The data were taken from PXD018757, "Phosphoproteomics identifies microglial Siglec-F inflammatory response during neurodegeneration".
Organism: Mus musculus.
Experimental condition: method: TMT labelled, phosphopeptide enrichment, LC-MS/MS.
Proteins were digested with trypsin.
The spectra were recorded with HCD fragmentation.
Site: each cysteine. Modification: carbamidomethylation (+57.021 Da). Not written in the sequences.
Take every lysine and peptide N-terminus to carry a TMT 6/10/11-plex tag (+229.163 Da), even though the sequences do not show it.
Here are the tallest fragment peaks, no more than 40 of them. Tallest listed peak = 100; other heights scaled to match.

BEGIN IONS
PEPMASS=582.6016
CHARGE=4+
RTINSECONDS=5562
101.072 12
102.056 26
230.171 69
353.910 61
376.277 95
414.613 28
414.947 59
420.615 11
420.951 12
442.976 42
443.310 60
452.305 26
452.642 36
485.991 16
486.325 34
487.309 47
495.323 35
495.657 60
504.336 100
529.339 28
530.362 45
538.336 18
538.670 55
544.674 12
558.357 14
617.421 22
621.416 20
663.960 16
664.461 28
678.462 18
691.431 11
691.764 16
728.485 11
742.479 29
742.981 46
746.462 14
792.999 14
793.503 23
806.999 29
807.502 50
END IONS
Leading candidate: KKDLS[Phospho]LEEIQK
Probability correct: 0.99
Mods: phosphorylation on S5
Calculated mass: 2326.3684 Da
Mass error: +3.8 ppm
Intensity explained: 52%
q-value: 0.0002
Precursor neutral mass: 2326.377 Da
What each peak is:
  101.072 imm(Q)
  102.056 imm(E)
  230.171 cleaved tag
  353.910 b3+++
  376.277 y1
  486.325 y2-H2O
  487.309 y2-NH3
  504.336 y2
  530.362 b3++
  617.421 y3
  621.416 b5-H3PO4++
  742.479 b7-H3PO4++
  742.981 b7-H3PO4++ isotope
  746.462 y4
  806.999 b8-H3PO4++
  807.502 b8-H3PO4++ isotope